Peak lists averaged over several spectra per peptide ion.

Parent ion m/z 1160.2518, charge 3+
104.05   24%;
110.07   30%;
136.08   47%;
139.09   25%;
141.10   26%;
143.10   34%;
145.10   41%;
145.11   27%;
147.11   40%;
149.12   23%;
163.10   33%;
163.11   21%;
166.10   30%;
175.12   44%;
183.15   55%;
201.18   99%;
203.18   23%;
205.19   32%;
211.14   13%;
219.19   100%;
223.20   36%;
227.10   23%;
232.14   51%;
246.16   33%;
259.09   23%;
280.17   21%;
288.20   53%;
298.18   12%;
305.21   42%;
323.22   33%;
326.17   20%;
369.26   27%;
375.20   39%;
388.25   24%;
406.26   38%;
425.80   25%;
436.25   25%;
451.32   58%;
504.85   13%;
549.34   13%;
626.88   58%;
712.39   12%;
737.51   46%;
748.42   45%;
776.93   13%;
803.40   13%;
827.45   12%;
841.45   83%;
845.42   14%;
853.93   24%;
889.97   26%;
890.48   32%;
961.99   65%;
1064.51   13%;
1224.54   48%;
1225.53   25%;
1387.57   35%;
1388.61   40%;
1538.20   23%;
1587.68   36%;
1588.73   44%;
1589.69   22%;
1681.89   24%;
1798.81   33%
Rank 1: (itraq8)-K(itraq8)LWTDGADGEPISLYC(cam)AFNELDEAR
Assignment confidence: very high, 99%
Mods: an iTRAQ 8-plex tag on the N-terminus, an iTRAQ 8-plex tag on K1 and carbamidomethylation on C16
Formula: C140[13C]14H236N38[15N]2O49S
Calculated mass: 3477.7336 Da
Taxon: Escherichia coli
Order taken from the database: W3-D5, G6-D8, S13-L14, A17-D22
Annotation: 136.08 (Imm-Y), 175.12 (y(1)), 246.16 (y(2)), 280.17 (internal PIS-H2O), 298.18 (internal PIS), 305.21 (whole tag), 369.26 (b(1)++), 375.20 (y(3)), 425.80 (b(2)++), 626.88 (b(5)++), 737.51 (b(1)), 748.42 (b(8)++), 776.93 (b(9)++), 841.45 (b(10)++), 889.97 (b(11)++), 890.48 (b(11)++ isotope), 1064.51 (y(9)), 1224.54 (y(10)), 1225.53 (y(10) isotope), 1387.57 (y(11)), 1587.68 (y(13)), 1681.89 (b(10))

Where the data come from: In terms of species, the sample is from Escherichia coli. Fragmentation: HCD.